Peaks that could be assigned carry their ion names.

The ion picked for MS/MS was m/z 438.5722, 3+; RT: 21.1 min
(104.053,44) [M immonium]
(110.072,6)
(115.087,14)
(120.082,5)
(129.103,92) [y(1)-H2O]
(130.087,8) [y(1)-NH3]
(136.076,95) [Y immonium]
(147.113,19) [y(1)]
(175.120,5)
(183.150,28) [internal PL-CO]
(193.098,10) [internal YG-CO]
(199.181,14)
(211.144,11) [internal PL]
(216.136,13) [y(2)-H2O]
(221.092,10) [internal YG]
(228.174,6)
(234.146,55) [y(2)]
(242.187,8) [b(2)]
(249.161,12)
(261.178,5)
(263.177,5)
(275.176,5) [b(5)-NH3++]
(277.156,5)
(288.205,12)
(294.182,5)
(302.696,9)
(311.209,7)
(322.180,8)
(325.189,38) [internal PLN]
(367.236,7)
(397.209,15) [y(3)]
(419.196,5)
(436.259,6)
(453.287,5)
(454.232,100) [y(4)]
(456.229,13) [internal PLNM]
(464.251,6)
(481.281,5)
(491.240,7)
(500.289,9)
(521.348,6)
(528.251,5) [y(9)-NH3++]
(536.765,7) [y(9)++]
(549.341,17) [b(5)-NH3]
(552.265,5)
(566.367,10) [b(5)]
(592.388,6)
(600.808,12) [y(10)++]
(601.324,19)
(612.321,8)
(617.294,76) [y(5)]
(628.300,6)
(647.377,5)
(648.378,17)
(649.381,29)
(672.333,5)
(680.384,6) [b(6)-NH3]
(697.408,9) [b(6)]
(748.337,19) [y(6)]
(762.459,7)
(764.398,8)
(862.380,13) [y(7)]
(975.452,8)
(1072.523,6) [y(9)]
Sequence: LKPLNMYGYSK
Estimated confidence: secure
Other possibilities: none
Calculated mass: 1312.6849 Da
Intensity explained: 72%
From protein: ADP-L-glycero-D-manno-heptose-6-epimerase (hldD, Q72ET7)
Residues: 137-147
Taxon: Nitratidesulfovibrio vulgaris

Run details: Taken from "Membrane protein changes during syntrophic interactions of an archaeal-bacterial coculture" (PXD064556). Species in the dataset: Nitratidesulfovibrio vulgaris str. Hildenborough and Methanococcus maripaludis S2. Sample details: material: whole cells; medium: CCMA medium, anaerobic, 37 °C; time: stationary phase. Protease for the digest: trypsin. Mass spectrometer: Orbitrap Exploris 480. Fragmentation method: HCD.